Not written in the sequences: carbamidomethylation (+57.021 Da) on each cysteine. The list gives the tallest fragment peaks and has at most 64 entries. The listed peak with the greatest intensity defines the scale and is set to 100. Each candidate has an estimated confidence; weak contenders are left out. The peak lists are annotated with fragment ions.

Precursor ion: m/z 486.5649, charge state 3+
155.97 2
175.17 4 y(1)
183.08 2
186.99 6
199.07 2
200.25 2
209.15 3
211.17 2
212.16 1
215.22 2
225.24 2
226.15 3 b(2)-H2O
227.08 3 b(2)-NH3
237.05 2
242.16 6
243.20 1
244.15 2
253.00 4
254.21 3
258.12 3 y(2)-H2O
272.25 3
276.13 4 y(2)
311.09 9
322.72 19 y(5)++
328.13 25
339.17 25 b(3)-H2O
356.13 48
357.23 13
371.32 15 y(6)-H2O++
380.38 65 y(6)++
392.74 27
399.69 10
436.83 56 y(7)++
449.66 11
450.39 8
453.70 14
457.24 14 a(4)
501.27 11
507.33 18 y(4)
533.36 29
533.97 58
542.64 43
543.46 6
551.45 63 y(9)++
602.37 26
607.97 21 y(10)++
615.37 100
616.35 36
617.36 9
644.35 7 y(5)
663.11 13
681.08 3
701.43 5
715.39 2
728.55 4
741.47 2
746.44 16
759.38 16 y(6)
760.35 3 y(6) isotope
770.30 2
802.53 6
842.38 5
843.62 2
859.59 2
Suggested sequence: ENLQTIDHCATR
Posterior probability: 0.99
Mods: only the fixed ones
Monoisotopic mass: 1456.6729 Da
Precursor error: -0.0 ppm
Backbone bonds with an ion: 8 of 11
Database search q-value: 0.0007
Source protein: PTS system N-acetylglucosamine-specific EIICB component (nagP, O34521)
Residues: 389-400

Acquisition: Derived from Bacillus subtilis subsp. subtilis str. 168. Conditions of this sample: strain: 168; material: cells; medium: LB; extract: anti-FLAG affinity pull-down, in-gel tryptic digest. Digestion enzyme: trypsin. Acquisition was done on Q Exactive Plus. Fragment m/z values are accurate only to about 0.5.